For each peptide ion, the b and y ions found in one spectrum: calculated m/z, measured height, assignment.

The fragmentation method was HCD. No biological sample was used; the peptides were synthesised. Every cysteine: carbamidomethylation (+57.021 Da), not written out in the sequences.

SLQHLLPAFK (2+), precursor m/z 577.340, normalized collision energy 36
- 147.1128 ... 0.391 = y1+
- 201.1234 ... 0.155 = b2+
- 294.1812 ... 0.459 = y2+
- 329.1819 ... 0.045 = b3+
- 365.2183 ... 0.118 = y3+
- 395.2345 ... 0.024 = b7++
- 413.2527 ... 0.154 = y7++
- 462.2711 ... 1.000 = y4+
- 466.2408 ... 0.322 = b4+
- 575.3552 ... 0.312 = y5+
- 579.3250 ... 0.468 = b5+
- 688.4392 ... 0.209 = y6+
- 692.4090 ... 0.392 = b6+
- 789.4617 ... 0.033 = b7+
- 825.4981 ... 0.195 = y7+
- 860.4988 ... 0.104 = b8+
- 953.5567 ... 0.033 = y8+
- 1007.5673 ... 0.009 = b9+

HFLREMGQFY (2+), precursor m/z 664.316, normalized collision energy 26
- 182.0812 ... 0.206 = y1+
- 285.1346 ... 0.341 = b2+
- 329.1496 ... 0.314 = y2+
- 398.2187 ... 0.040 = b3+
- 407.7051 ... 0.029 = b6++
- 436.2158 ... 0.030 = b7++
- 500.2451 ... 0.924 = b8++
- 514.2296 ... 0.016 = y4+
- 554.3198 ... 0.032 = b4+
- 573.7793 ... 1.000 = b9++
- 683.3624 ... 0.041 = b5+
- 814.4028 ... 0.112 = b6+
- 871.4243 ... 0.087 = b7+
- 930.4138 ... 0.081 = y7+
- 999.4829 ... 0.599 = b8+
- 1043.4979 ... 0.439 = y8+
- 1146.5513 ... 0.114 = b9+
- 1190.5663 ... 0.406 = y9+

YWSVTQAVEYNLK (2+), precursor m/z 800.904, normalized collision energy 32
- 147.1128 ... 0.109 = y1+
- 260.1969 ... 0.129 = y2+
- 350.1499 ... 0.792 = b2+
- 374.2398 ... 0.190 = y3+
- 437.1819 ... 0.253 = b3+
- 533.2824 ... 0.037 = y9++
- 537.3031 ... 0.413 = y4+
- 637.2980 ... 0.037 = b5+
- 666.3457 ... 0.412 = y5+
- 765.4141 ... 0.333 = y6+
- 836.4512 ... 0.424 = y7+
- 935.4622 ... 0.026 = b8+
- 964.5098 ... 0.231 = y8+
- 1065.5575 ... 0.830 = y9+
- 1164.6259 ... 0.277 = y10+
- 1251.6580 ... 1.000 = y11+
- 1437.7373 ... 0.020 = y12+

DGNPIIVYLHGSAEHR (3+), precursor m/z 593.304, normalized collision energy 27
- 173.0557 ... 0.060 = b2+
- 175.1190 ... 0.017 = y1+
- 287.0986 ... 0.118 = b3+
- 300.1484 ... 0.005 = y5++
- 312.1779 ... 0.041 = y2+
- 384.1514 ... 0.022 = b4+
- 397.1886 ... 0.044 = y7++
- 453.7307 ... 0.015 = y8++
- 497.2354 ... 0.014 = b5+
- 512.2576 ... 0.005 = y4+
- 535.2623 ... 0.105 = y9++
- 584.7965 ... 0.202 = y10++
- 599.2896 ... 0.018 = y5+
- 610.3195 ... 0.012 = b6+
- 641.3386 ... 0.376 = y11++
- 656.3110 ... 0.099 = y6+
- 697.8806 ... 0.170 = y12++
- 746.4070 ... 1.000 = y13++
- 793.3700 ... 0.084 = y7+
- 803.4285 ... 0.028 = y14++
- 831.9391 ... 0.005 = y15++
- 906.4540 ... 0.035 = y8+
- 1069.5173 ... 0.046 = y9+
- 1168.5858 ... 0.026 = y10+
- 1281.6698 ... 0.005 = y11+

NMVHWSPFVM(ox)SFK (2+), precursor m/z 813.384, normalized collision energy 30
- 147.1128 ... 0.188 = y1+
- 246.0907 ... 0.753 = b2+
- 294.1812 ... 0.147 = y2+
- 345.1591 ... 0.489 = b3+
- 381.2133 ... 0.221 = y3+
- 482.2180 ... 0.832 = b4+
- 500.2289 ... 0.034 = b8++
- 528.2487 ... 0.256 = y4+
- 623.2808 ... 0.084 = b10++
- 627.3171 ... 0.132 = y5+
- 641.3079 ... 0.887 = y10++
- 668.2973 ... 0.399 = b5+
- 690.8421 ... 0.156 = y11++
- 755.3293 ... 0.415 = b6+
- 774.3855 ... 0.035 = y6+
- 871.4382 ... 0.568 = y7+
- 958.4703 ... 1.000 = y8+
- 999.4506 ... 0.137 = b8+
- 1098.5189 ... 0.194 = b9+
- 1144.5496 ... 0.839 = y9+
- 1281.6085 ... 0.384 = y10+
- 1380.6769 ... 0.044 = y11+

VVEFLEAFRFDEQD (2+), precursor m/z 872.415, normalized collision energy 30
- 134.0448 ... 0.043 = y1+
- 199.1441 ... 1.000 = b2+
- 262.1034 ... 0.224 = y2+
- 328.1867 ... 0.788 = b3+
- 391.1460 ... 0.034 = y3+
- 475.2551 ... 0.252 = b4+
- 546.2979 ... 0.021 = b9++
- 588.3392 ... 0.081 = b5+
- 653.2413 ... 0.032 = y5+
- 717.3818 ... 0.042 = b6+
- 788.4189 ... 0.047 = b7+
- 809.3424 ... 0.362 = y6+
- 956.4108 ... 0.478 = y7+
- 1027.4480 ... 0.690 = y8+
- 1091.5884 ... 0.172 = b9+
- 1156.4906 ... 0.975 = y9+
- 1238.6569 ... 0.050 = b10+
- 1269.5746 ... 0.568 = y10+
- 1353.6837 ... 0.153 = b11+
- 1416.6431 ... 0.363 = y11+
- 1482.7263 ... 0.176 = b12+
- 1545.6857 ... 0.296 = y12+
- 1644.7540 ... 0.017 = y13+

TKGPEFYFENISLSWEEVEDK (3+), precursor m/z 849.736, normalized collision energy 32
- 147.1128 ... 0.366 = y1+
- 230.1499 ... 0.296 = b2+
- 262.1397 ... 0.322 = y2+
- 391.1823 ... 0.356 = y3+
- 490.2508 ... 0.241 = y4+
- 513.2667 ... 0.125 = b5+
- 607.2798 ... 0.141 = b10++
- 619.2933 ... 0.310 = y5+
- 660.3351 ... 0.203 = b6+
- 748.3359 ... 0.507 = y6+
- 823.3985 ... 0.318 = b7+
- 934.4153 ... 0.549 = y7+
- 970.4669 ... 0.295 = b8+
- 1021.4473 ... 1.000 = y8+
- 1099.5095 ... 0.311 = b9+
- 1134.5314 ... 0.352 = y9+
- 1213.5524 ... 0.344 = b10+
- 1221.5634 ... 0.660 = y10+
- 1223.5760 ... 0.292 = y20++

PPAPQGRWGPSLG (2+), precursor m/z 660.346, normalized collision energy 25
- 189.1234 ... 0.039 = y2+
- 195.1128 ... 0.168 = b2+
- 266.1499 ... 0.552 = b3+
- 363.2027 ... 0.022 = b4+
- 373.2082 ... 0.077 = y4+
- 430.2296 ... 0.039 = y5+
- 474.2459 ... 0.031 = b9++
- 479.2487 ... 0.025 = y9++
- 491.2613 ... 0.035 = b5+
- 522.7723 ... 0.017 = b10++
- 527.7751 ... 0.957 = y10++
- 563.2936 ... 0.299 = y11++
- 566.2883 ... 0.119 = b11++
- 611.8200 ... 1.000 = y12++
- 616.3090 ... 0.046 = y6+
- 622.8304 ... 0.354 = b12++
- 704.3839 ... 0.048 = b7+
- 772.4100 ... 0.022 = y7+
- 829.4315 ... 0.118 = y8+
- 890.4631 ... 0.041 = b8+
- 947.4846 ... 0.023 = b9+
- 957.4901 ... 0.050 = y9+
- 1054.5428 ... 0.754 = y10+
- 1125.5800 ... 0.297 = y11+
- 1222.6327 ... 0.262 = y12+

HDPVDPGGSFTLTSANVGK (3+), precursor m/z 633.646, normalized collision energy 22
- 147.1128 ... 0.055 = y1+
- 204.1343 ... 0.160 = y2+
- 253.0931 ... 0.164 = b2+
- 303.2027 ... 0.051 = y3+
- 338.6848 ... 0.029 = y7++
- 359.6614 ... 0.034 = b7++
- 388.1721 ... 0.050 = b8++
- 395.2269 ... 0.045 = y8++
- 417.2456 ... 0.101 = y4+
- 431.6881 ... 0.101 = b9++
- 445.7507 ... 0.067 = y9++
- 449.2143 ... 0.068 = b4+
- 488.2827 ... 0.189 = y5+
- 505.2223 ... 0.043 = b10++
- 519.2849 ... 0.081 = y10++
- 555.7462 ... 0.446 = b11++
- 562.8010 ... 0.029 = y11++
- 564.2413 ... 0.419 = b5+
- 575.3148 ... 0.416 = y6+
- 612.2882 ... 0.096 = b12++
- 662.8120 ... 0.230 = b13++
- 668.3488 ... 0.128 = y14++
- 676.3624 ... 1.000 = y7+
- 718.3155 ... 0.059 = b7+
- 775.3369 ... 0.133 = b8+
- 789.4465 ... 0.458 = y8+
- 798.8681 ... 0.029 = b16++
- 848.4023 ... 0.115 = b17++
- 862.3690 ... 0.357 = b9+
- 890.4942 ... 0.542 = y9+
- 1009.4374 ... 0.150 = b10+
- 1037.5626 ... 0.096 = y10+
- 1110.4851 ... 0.100 = b11+
- 1223.5691 ... 0.027 = b12+

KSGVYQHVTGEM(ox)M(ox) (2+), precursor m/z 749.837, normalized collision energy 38
- 166.0532 ... 1.000 = y1+
- 216.1343 ... 0.174 = b2+
- 313.0887 ... 0.669 = y2+
- 372.2242 ... 0.165 = b4+
- 400.7061 ... 0.204 = b7++
- 535.2875 ... 0.109 = b5+
- 593.7962 ... 0.161 = b11++
- 600.2004 ... 0.170 = y5+
- 663.3461 ... 0.185 = b6+
- 800.4050 ... 0.360 = b7+
- 836.3277 ... 0.138 = y7+
- 899.4734 ... 0.317 = b8+
- 1000.5211 ... 0.112 = b9+
- 1186.5851 ... 0.117 = b11+

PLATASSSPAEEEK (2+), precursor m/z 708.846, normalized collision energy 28
- 147.1128 ... 0.291 = y1+
- 211.1441 ... 1.000 = b2+
- 276.1554 ... 0.281 = y2+
- 282.1812 ... 0.720 = b3+
- 383.2289 ... 0.278 = b4+
- 405.1980 ... 0.174 = y3+
- 454.2660 ... 0.322 = b5+
- 534.2406 ... 0.117 = y4+
- 541.2980 ... 0.123 = b6+
- 702.3304 ... 0.430 = y6+
- 715.3621 ... 0.110 = b8+
- 789.3625 ... 0.367 = y7+
- 876.3945 ... 0.345 = y8+
- 963.4266 ... 0.770 = y9+
- 1034.4636 ... 0.572 = y10+
- 1135.5114 ... 0.563 = y11+
- 1206.5485 ... 0.867 = y12+
- 1319.6326 ... 0.165 = y13+